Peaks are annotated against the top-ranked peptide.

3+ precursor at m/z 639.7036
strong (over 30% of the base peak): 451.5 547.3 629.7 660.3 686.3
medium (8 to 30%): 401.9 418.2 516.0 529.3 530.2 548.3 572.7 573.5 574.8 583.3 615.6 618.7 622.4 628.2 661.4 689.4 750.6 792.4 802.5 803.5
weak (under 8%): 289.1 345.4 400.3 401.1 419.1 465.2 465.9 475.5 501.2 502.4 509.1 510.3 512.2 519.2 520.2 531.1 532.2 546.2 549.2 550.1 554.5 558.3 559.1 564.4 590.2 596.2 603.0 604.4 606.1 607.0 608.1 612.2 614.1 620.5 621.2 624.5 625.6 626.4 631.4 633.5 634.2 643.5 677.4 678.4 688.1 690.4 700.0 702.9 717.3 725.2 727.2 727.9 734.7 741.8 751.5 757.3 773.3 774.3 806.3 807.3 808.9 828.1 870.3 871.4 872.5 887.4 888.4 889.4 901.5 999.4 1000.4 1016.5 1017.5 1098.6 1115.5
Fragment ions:
289.1: y2
401.9: b5^2
418.2: y3
419.1: y3+i
451.5: b6^2
516.0: b7^2
529.3: y4-18
547.3: y4
548.3: y4+i
558.3: y9^2
572.7: b8^2
629.7: b9^2
660.3: y5
661.4: y5+i
686.3: b10^2
689.4: b4
690.4: b4+i
750.6: b11^2
773.3: y6
802.5: b5
803.5: b5+i
887.4: y7
888.4: y7+i
901.5: b6
1016.5: y8
1115.5: y9
Call: [TMTpro]-SLLAIVENLLT[Formyl]ENR, fairly confident, 90%
Formula: C78[13C]7H146N20[15N]2O27; Theoretical neutral mass: 1916.0903 Da; Explained intensity: 60%; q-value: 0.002; Protein match: Cytochrome P450 2D10 (Cyp2d10, P24456); Neutral mass: 1916.089 Da; Order not fixed by the main ion series: S1-A4, N13-R14

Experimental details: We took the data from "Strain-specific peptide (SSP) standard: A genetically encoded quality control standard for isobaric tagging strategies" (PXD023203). Derived from Mus musculus. Sample details: material: liver; mixed channels: liver from 8 mouse strains (129S1/SvImJ, A/J, C57BL/6J, CAST/EiJ, NOD/ShiLtJ, NZO/HlLtJ, PWK/PhJ, WSB/EiJ). The protein sample was treated with trypsin for digestion. The instrument in this experiment was Orbitrap Eclipse; ions were fragmented by CID. MS2 resolution: low (0.5 m/z tolerance).